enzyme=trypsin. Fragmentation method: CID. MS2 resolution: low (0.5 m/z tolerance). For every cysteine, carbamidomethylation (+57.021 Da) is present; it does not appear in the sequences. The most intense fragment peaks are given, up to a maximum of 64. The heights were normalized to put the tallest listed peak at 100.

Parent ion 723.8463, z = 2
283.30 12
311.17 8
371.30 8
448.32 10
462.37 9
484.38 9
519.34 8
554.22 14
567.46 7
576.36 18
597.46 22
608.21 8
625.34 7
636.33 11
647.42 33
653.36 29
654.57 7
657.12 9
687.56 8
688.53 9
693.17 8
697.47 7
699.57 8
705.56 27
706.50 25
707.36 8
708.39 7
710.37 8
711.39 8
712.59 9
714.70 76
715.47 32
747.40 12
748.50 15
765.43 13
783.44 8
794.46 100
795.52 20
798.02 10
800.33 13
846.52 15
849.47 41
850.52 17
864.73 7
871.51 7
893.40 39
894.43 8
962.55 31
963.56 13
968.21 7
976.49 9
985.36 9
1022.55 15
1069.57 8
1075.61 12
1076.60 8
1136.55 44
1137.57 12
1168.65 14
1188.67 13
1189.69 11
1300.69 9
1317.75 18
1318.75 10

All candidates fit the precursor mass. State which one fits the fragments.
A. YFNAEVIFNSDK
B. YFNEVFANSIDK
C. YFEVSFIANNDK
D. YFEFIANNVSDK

B

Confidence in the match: very high
Assignments: 283.30 is a2; 311.17 is b2; 462.37 is y4; 554.22 is b4; 576.36 is y5; 625.34 is a5; 636.33 is b5-NH3; 647.42 is y6; 653.36 is b5; 714.70 is prec-H2O²⁺; 783.44 is b6-NH3; 794.46 is y7; 795.52 is y7 isotope; 800.33 is b6; 871.51 is b7; 893.40 is y8; 894.43 is y8 isotope; 985.36 is b8; 1022.55 is y9; 1136.55 is y10; 1137.57 is y10 isotope; 1168.65 is b10-NH3; 1300.69 is b11